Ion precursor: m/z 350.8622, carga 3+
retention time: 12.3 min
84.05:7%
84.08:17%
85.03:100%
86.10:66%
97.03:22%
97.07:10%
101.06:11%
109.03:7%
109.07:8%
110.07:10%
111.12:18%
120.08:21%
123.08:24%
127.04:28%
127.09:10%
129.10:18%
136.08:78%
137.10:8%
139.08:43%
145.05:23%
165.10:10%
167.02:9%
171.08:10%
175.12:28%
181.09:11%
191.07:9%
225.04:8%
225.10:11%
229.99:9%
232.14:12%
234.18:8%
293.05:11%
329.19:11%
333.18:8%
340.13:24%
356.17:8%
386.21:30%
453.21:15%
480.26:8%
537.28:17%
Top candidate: SHDLLVGPGR
Assignment confidence: 99%
Calculated monoisotopic mass: 1049.5618 Da
Cleavages seen: 7 of 9
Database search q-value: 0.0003
Taxon: Nitrospira moscoviensis
Order not fixed by the main ion series: S1-H2, L5-V6
Annotation:
175.12,y1
232.14,y2
329.19,y3
165.10,y3++
386.21,y4
225.10,b2
340.13,b3
453.21,b4
333.18,b6++
86.10,imm. L/I
110.07,imm. H

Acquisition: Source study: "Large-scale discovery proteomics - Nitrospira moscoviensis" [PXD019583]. The sample comes from Nitrospira moscoviensis. The peptides result from digestion with trypsin. The data come from Q Exactive.